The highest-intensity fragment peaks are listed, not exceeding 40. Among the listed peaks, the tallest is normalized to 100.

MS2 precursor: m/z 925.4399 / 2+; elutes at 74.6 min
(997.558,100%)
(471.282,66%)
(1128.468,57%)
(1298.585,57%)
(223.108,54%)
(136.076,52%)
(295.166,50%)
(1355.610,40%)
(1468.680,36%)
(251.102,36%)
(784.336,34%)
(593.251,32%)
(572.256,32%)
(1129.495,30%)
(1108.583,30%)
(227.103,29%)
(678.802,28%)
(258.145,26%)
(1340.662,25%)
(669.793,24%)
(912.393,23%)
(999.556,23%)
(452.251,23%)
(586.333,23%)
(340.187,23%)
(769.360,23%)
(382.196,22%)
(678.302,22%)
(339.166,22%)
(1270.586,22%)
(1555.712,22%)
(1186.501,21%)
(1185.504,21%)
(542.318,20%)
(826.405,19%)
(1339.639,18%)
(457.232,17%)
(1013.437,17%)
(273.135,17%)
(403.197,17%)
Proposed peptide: NWRDPDQTDGLGLSYL [very strong]
Molecular formula: C81H120N22O28 | Precursor mass error: +0.5 ppm | Explained intensity: 63% | Organism: Homo sapiens | Observed mass: 1848.865 Da | Termini: one end was not made by the enzyme | Order not shown by the fragments: N1-R3, P5-D6, Y15-L16
Peak labels: 295.166 is y2, 382.196 is y3, 457.232 is b3, 572.256 is b4, 784.336 is b6, 912.393 is b7, 1013.437 is b8, 1128.468 is b9, 1185.504 is b10, 593.251 is b10²⁺, 1298.585 is b11, 1355.610 is b12, 678.302 is b12²⁺, 1468.680 is b13, 1555.712 is b14, 669.793 is b12-NH3²⁺, 769.360 is b14-H2O²⁺, 273.135 is a2, 1270.586 is a11, 223.108 is internal SY-CO, 251.102 is internal SY, 258.145 is internal GLS, 136.076 is immonium Y, 678.802 is b12²⁺ M+1, 1186.501 is b10 M+1

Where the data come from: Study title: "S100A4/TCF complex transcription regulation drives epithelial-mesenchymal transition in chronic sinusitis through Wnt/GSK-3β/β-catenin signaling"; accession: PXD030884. The sample under study is from Homo sapiens. Sample conditions: material: nasal mucosa tissue; clinical group: chronic rhinosinusitis. Protein digestion was performed with trypsin. Fragmentation: HCD; instrument: Q Exactive HF.